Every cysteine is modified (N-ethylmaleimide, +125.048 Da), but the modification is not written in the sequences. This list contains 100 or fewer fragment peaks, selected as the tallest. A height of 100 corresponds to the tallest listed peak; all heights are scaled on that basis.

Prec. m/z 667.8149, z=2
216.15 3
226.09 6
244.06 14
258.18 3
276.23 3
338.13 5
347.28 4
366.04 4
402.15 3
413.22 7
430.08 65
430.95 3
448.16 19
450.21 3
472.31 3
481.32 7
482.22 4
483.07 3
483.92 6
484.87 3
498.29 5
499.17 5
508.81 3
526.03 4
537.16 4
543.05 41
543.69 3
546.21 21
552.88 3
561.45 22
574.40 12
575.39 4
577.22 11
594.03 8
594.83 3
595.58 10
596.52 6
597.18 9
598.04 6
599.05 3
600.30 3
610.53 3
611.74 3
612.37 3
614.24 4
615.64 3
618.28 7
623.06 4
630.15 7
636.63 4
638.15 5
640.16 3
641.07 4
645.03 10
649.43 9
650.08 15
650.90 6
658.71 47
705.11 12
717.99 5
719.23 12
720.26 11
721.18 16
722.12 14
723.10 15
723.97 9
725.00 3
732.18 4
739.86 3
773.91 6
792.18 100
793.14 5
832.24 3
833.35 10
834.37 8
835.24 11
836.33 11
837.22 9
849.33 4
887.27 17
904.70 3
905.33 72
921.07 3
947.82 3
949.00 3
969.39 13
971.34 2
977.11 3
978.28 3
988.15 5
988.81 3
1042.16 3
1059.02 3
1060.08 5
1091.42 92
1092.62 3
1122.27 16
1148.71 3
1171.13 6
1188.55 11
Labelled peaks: 448.16 (y4), 577.22 (y5), 705.11 (y6), 792.18 (y7), 905.33 (y8), 1091.42 (y9), 546.21 (y9²⁺), 244.06 (b2), 430.08 (b3), 543.05 (b4), 630.15 (b5), 887.27 (b7), 1188.55 (b10), 526.03 (b4-NH3), 971.34 (b8-NH3), 402.15 (a3), 658.71 (p-H2O²⁺), 430.95 (b3 13C), 793.14 (y7 13C)
Proposed peptide: NEWLSQETAEK - 0.99
Modifications: none
Precursor error: +0.2 ppm
Bonds covered: 7 of 10

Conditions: Digestion: trypsin. Spectra were acquired by CID fragmentation; the instrument was Orbitrap Fusion Lumos. Fragment m/z values are accurate only to about 0.5.